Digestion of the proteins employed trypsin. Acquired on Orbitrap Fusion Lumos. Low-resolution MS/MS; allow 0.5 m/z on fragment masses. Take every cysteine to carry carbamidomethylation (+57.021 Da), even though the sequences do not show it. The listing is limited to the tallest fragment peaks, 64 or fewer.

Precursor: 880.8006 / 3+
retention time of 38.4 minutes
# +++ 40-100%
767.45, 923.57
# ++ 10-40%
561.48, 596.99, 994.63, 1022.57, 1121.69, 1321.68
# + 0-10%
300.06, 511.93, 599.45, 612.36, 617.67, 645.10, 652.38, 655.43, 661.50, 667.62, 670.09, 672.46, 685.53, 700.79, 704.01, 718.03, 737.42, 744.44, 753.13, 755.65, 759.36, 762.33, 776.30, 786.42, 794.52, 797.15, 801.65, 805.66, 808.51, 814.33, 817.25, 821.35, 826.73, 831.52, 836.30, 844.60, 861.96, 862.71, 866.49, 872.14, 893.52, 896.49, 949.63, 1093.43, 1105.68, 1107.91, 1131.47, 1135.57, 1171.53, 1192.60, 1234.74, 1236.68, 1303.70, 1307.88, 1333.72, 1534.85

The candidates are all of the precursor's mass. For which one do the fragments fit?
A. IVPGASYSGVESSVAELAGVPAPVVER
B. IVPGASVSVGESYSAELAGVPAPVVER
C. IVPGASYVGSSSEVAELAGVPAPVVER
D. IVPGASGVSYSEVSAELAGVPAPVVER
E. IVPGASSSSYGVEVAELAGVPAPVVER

Answer E: IVPGASSSSYGVEVAELAGVPAPVVER. Matched b and y ion counts: 13 for A, 11 for B, 15 for C, 11 for D and 17 for E.

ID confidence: 99%
Peak annotations:
y5+	599.45
y8+	866.49
y9+	923.57
y10+	994.63
y11+	1107.91
y12+	1236.68
y13+	1307.88
y14++	704.01
b7+	612.36
b9+	786.42
b10+	949.63
b12+	1105.68
b13+	1234.74
b14+	1333.72
b14++	667.62
y6-H2O+	652.38
y7+ or b16++	767.45